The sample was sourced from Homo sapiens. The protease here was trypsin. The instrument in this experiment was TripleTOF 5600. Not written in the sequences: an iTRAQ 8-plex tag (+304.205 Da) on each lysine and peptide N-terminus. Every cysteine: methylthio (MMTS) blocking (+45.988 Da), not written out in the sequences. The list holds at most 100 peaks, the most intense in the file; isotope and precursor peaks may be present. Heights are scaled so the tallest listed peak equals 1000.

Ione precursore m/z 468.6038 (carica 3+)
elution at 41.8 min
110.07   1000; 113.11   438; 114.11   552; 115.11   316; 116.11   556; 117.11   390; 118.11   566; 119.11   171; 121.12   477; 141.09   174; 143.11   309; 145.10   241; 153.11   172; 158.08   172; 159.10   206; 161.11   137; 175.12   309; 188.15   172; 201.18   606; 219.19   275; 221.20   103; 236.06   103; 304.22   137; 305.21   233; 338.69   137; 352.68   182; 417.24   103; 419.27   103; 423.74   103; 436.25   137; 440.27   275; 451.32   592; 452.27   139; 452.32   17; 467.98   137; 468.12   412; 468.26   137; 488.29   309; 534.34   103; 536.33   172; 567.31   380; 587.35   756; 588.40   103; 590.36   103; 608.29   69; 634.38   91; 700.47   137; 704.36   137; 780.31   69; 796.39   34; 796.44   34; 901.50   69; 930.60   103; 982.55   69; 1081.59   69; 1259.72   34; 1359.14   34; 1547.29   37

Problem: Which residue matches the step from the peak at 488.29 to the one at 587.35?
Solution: The gap amounts to 99.06; the matching residue is valine (V) at residue mass 99.07.

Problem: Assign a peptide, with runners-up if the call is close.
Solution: FDHLVAIER (prob. 0.99)

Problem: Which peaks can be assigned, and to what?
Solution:
175.12: y1
417.24: y3
488.29: y4
587.35: y5
567.31: b2
704.36: b3
352.68: b3++
110.07: H immonium
305.21: intact tag
113.11: tag reporter
114.11: tag reporter
115.11: tag reporter
116.11: tag reporter
117.11: tag reporter
118.11: tag reporter
119.11: tag reporter
121.12: tag reporter

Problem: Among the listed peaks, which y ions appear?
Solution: y1, y3, y4 and y5.

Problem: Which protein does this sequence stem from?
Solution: D-glutamate cyclase, mitochondrial (DGLUCY, Q7Z3D6), residues 428 to 436.

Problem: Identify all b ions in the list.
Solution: b2 and b3.

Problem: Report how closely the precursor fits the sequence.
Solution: Compared with the calculated m/z (468.6031), the error amounts to +1.4 ppm.